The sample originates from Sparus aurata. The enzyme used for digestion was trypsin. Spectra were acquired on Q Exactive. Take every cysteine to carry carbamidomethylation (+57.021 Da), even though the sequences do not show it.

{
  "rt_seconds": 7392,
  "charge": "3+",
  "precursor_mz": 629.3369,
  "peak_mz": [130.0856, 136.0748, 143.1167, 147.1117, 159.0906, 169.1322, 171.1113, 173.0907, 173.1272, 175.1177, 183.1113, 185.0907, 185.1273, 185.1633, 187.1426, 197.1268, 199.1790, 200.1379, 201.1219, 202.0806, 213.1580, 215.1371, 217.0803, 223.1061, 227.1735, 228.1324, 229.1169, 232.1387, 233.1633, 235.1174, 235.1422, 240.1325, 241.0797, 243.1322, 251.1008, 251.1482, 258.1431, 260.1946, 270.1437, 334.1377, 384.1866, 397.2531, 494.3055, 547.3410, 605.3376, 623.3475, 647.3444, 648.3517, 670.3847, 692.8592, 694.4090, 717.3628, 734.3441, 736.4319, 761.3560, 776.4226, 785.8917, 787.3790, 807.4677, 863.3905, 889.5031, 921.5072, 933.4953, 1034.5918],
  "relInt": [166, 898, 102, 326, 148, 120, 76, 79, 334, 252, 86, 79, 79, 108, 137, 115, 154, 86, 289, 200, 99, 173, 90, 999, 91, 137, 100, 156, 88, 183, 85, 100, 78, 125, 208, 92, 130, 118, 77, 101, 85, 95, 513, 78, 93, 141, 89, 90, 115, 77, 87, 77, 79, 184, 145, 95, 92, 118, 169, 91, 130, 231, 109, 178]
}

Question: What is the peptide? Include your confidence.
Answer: SYTVNSSILNAIEPHLK
Certainty: high, 99%

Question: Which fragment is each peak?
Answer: y1-NH3 at 130.0856 | Imm-Y at 136.0748 | y1 at 147.1117 | int. TV-CO at 173.1272 | int. TV-H2O at 183.1113 | int. AI at 185.1273 | int. IL-CO at 199.1790 | int. LN-CO at 200.1379 | int. TV at 201.1219 | int. NS at 202.0806 | int. IE-CO at 215.1371 | a2 at 223.1061 | int. IL at 227.1735 | int. LN at 228.1324 | int. PH at 235.1174 | int. IE at 243.1322 | b2 at 251.1008 | int. HL at 251.1482 | y2 at 260.1946 | b3-H2O at 334.1377 | y3 at 397.2531 | y4 at 494.3055 | y5-H2O at 605.3376 | y5 at 623.3475 | y6 at 736.4319 | y7 at 807.4677 | y8 at 921.5072 | y9 at 1034.5918

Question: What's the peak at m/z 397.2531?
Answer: It is y3 at m/z 397.2531: the last 3 residues (HLK), charge 1+.

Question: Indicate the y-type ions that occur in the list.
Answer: y1, y2, y3, y4, y5, y6, y7, y8 and y9.